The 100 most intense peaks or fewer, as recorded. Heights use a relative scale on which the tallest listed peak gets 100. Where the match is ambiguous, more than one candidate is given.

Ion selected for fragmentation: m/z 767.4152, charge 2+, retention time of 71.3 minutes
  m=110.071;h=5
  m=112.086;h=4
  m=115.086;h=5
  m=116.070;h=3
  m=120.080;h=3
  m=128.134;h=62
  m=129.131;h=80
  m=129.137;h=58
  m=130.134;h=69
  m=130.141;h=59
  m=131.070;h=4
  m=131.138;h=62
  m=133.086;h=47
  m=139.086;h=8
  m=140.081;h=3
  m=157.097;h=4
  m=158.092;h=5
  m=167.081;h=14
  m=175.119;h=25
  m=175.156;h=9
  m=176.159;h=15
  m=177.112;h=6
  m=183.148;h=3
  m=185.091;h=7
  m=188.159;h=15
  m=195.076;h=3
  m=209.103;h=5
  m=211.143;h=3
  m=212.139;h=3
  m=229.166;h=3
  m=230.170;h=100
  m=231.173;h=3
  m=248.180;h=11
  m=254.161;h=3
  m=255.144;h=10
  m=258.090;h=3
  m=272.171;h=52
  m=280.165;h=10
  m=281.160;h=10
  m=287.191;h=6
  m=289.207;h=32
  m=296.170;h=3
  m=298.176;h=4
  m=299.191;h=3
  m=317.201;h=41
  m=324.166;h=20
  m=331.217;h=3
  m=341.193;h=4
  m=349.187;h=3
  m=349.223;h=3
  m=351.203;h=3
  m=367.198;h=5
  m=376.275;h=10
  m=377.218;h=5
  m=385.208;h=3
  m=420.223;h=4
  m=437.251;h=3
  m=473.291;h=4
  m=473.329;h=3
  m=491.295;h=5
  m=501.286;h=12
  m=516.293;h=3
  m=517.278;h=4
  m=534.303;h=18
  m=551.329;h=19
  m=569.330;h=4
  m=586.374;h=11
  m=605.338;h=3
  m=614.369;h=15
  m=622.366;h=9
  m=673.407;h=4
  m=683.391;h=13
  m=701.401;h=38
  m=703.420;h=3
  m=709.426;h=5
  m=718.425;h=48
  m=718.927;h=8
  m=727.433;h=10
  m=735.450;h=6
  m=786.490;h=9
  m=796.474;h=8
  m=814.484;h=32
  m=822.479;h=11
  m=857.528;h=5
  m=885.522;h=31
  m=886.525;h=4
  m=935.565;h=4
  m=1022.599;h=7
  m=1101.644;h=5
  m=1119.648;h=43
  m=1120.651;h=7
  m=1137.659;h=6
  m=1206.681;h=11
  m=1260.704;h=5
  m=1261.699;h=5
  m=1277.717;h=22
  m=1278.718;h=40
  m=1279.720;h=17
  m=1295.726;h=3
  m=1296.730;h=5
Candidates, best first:
#1 [TMT6plex]-SPSLSLAPLS[Phospho]PR, probability 0.99
Mods: a TMT 6/10/11-plex tag on the N-terminus and phosphorylation on S10
Theoretical neutral mass: 1532.8166 Da
Matched intensity: 73%
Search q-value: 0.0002
Protein: Connector enhancer of kinase suppressor of ras 1 (CNKSR1, Q969H4)
Protein's organism: Homo sapiens
What each peak is: imm R-NH3 at 112.086, tag reporter at 128.134, tag reporter at 129.131, tag reporter at 129.137, tag reporter at 130.134, tag reporter at 130.141, tag reporter at 131.138, int. PS-CO at 157.097, y1-NH3 at 158.092, int. PS-H2O at 167.081, y1 at 175.119, int. PL-CO at 183.148, int. PS at 185.091, int. PL at 211.143, cleaved tag at 230.170, cleaved tag 13C at 231.173, y2-H2O at 254.161, y2-NH3 at 255.144, y2 at 272.171, int. PSL-H2O at 280.165, a1 at 289.207, int. PSL at 298.176, b1 at 317.201, y3-H3PO4 at 341.193, int. PSLS at 385.208, a3 at 473.291, b3 at 501.286, y9^2 at 517.278, y5-H3PO4 at 551.329, int. PSLSLA at 569.330, a4 at 586.374, b4 at 614.369, y6-H3PO4 at 622.366, a5 at 673.407, b5-H2O at 683.391, b5 at 701.401, prec-H3PO4^2 at 718.425, prec-H3PO4^2 13C at 718.927, y7-H3PO4 at 735.450, a6 at 786.490, b6-H2O at 796.474, b6 at 814.484, y8-H3PO4 at 822.479, a7 at 857.528, b7 at 885.522, b7 13C at 886.525, y9-H3PO4 at 935.565, y10-H3PO4 at 1022.599, y11-H3PO4 at 1119.648, y11-H3PO4 13C at 1120.651

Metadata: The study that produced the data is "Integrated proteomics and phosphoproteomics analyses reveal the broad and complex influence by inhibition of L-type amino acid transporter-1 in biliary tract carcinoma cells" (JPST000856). Organism: Homo sapiens. Sample conditions: strain: KKU-213; material: biliary tract cancer cells; extract: IMAC phosphopeptide enrichment. Enzyme used for proteolysis: trypsin. The mass spectrometer was Q Exactive.